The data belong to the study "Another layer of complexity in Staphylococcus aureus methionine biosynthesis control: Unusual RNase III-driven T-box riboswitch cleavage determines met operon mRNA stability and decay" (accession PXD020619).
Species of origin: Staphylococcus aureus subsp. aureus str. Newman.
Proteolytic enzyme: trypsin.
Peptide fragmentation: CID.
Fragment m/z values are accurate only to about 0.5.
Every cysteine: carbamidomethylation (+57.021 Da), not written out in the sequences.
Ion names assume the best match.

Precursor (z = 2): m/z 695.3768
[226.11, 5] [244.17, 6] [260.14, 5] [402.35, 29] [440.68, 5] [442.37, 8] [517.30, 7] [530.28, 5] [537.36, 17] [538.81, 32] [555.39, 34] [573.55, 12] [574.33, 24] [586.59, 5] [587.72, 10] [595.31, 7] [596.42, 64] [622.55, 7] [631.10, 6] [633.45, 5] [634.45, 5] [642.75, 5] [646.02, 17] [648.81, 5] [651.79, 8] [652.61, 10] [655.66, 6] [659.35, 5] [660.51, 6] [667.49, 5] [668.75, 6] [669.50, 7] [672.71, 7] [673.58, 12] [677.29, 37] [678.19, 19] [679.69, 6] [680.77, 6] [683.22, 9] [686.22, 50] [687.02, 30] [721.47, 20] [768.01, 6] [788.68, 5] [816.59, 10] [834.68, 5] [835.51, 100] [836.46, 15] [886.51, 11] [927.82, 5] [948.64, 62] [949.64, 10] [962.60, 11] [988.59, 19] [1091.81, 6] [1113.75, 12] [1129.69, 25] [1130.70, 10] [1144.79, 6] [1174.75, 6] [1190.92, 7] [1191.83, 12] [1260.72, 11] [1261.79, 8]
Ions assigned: 402.35 y_4; 442.37 b_4; 517.30 y_5; 537.36 b_5-H2O; 538.81 y_10^2; 555.39 b_5; 574.33 y_6; 596.42 y_11^2; 646.02 y_12^2; 669.50 b_6; 686.22 prec-H2O^2; 721.47 y_7; 816.59 b_7; 835.51 y_8; 836.46 y_8+i; 948.64 y_9; 949.64 y_9+i; 988.59 b_9; 1144.79 b_11; 1174.75 y_11-NH3; 1191.83 y_11
Hits: {"VVDKINFGDGVAR": "near certain, 99%"}
Modified residues: none
Chemical formula: C61H100N18O19
Theoretical neutral mass: 1388.7412 Da
Precursor error: -1.6 ppm
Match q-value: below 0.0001